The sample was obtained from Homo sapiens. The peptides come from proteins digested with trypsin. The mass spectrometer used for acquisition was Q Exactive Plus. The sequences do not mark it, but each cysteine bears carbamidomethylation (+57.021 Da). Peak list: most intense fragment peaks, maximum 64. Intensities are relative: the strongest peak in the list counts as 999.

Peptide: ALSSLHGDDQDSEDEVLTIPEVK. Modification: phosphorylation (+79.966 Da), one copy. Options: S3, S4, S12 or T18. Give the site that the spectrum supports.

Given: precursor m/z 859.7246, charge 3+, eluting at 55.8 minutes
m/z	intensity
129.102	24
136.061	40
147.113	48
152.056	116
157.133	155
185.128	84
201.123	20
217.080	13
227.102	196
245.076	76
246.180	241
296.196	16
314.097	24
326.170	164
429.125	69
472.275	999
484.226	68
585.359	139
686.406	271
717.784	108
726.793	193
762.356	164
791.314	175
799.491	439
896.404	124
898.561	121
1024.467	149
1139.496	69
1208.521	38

A modification at S12 accounts for y6+ at 686.406, y7+ at 799.491 and y8+ at 898.561, whereas one at T18 does not. The site that agrees with b9+ at 896.404, b10+ at 1024.467 and b11+ at 1139.496 is S12 and not S4. b9+ at 896.404, b10+ at 1024.467 and b11+ at 1139.496: consistent with S12, not with S3. Modified at S12: ALSSLHGDDQDS(+79.97)EDEVLTIPEVK.

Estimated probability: 0.98
Peak identities: y1-H2O+ at 129.102 | y1+ at 147.113 | a2+ at 157.133 | b2+ at 185.128 | LS internal at 201.123 | ED-CO internal at 217.080 | PE internal at 227.102 | ED internal at 245.076 | y2+ at 246.180 | PEV internal at 326.170 | b5+ at 472.275 | y5+ at 585.359 | y6+ at 686.406 | b14-H3PO4++ at 726.793 | b15-H3PO4++ at 791.314 | y7+ at 799.491 | b9+ at 896.404 | y8+ at 898.561 | b10+ at 1024.467 | b11+ at 1139.496 | b12-H3PO4+ at 1208.521